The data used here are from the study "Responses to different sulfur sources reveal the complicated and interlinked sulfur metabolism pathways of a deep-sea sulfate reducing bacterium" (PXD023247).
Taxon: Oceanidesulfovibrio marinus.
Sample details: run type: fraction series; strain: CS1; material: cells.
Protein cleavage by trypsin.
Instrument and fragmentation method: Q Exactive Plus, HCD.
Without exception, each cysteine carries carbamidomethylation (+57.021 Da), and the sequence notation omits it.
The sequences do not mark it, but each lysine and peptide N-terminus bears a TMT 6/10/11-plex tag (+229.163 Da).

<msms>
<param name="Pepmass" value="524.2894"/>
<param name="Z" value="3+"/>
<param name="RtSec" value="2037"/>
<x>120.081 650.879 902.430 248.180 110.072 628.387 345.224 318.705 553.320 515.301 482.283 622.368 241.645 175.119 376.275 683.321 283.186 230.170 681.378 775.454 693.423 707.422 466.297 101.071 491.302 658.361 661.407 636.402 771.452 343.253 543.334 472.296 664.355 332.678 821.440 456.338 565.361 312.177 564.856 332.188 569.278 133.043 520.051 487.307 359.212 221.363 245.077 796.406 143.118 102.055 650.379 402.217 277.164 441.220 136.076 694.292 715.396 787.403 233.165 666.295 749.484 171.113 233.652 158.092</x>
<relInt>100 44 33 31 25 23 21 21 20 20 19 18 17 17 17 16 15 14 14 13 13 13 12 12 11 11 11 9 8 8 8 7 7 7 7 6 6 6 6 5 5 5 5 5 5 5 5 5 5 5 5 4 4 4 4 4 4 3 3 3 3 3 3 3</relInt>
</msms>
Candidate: DGILFINQEHR
Confidence: very high, 99%
Molecular formula: C67[13C]4H112N19[15N]O20
Precursor neutral mass: 1569.846 Da
Order taken from the database: D1-G2
Assigned peaks:
imm Q	101.07
imm E	102.06
imm H	110.07
imm F	120.08
y(1)-NH3	158.09
y(1)	175.12
cleaved tag	230.17
y(2)	312.18
b(2)	402.22
y(3)	441.22
a(3)	487.31
b(3)	515.30
y(4)	569.28
b(4)	628.39
y(5)-NH3	666.30
y(5)	683.32
b(5)	775.45
y(6)	796.41